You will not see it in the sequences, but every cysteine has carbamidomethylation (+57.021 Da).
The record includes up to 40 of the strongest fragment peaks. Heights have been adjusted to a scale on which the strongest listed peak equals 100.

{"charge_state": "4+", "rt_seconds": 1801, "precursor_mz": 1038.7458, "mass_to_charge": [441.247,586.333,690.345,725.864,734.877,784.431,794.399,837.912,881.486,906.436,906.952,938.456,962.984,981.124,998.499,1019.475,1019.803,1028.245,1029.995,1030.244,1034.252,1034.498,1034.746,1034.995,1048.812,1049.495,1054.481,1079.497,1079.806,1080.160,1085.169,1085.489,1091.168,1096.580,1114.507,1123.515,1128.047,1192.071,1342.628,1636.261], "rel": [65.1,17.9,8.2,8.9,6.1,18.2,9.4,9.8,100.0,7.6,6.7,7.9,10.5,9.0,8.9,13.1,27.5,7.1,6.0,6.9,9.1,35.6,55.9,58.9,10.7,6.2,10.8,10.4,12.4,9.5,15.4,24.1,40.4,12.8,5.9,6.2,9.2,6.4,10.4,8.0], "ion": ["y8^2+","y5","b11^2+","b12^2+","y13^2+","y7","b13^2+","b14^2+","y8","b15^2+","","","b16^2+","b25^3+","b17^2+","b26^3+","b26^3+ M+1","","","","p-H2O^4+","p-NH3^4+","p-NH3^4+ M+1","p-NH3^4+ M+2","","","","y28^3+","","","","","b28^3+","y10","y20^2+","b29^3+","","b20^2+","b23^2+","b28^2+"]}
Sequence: YKNRPGLSYHYAHSHLAEEEGEDKEDSQPPTPVSQR
Conf.: 0.90
Mods: none
Theoretical neutral mass: 4150.9369 Da
Explained intensity: 81%
Taxon: Homo sapiens

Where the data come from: Species sampled: Homo sapiens. The sample was digested using trypsin. Fragmentation used: HCD.